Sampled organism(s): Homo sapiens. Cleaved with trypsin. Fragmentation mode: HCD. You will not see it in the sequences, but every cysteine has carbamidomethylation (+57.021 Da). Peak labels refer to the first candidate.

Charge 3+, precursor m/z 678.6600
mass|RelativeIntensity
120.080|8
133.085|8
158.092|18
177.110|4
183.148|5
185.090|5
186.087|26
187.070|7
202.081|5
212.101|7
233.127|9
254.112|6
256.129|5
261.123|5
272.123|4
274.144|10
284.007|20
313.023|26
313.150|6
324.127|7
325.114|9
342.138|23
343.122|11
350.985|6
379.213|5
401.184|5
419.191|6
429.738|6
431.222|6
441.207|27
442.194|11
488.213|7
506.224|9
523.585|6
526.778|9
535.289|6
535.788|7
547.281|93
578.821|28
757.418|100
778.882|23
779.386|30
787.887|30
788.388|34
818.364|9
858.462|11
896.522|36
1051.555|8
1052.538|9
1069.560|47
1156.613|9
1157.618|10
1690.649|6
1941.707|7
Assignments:
120.080	imm(F)
158.092	a2
185.090	int PS
186.087	b2
212.101	int PN
254.112	int PSS-18
272.123	int PSS
274.144	y5^2
313.150	int PNT
342.138	b4-18
343.122	b4-17
379.213	y7^2
419.191	int PSSF
429.738	y8^2
441.207	b5-18
442.194	b5-17
506.224	int PSSFS
526.778	y10-17^2
535.289	y10^2
535.788	y10^2 iso1
547.281	y5
757.418	y7
778.882	y15-18^2
779.386	y15-17^2
787.887	y15^2
788.388	y15^2 iso1
858.462	y8
1051.555	y10-18
1052.538	y10-17
1069.560	y10
Matches: {"NASSVPSSFSPNTPLPSTSR picked at isotope +1": "75%", "N(deam)ASSVPSSFSPNTPLPSTSR": "15%"}
Deamidation and a 13C precursor both add about 1 Da.
Protein's organism: Homo sapiens
Neutral mass: 2032.958 Da (M+1 peak)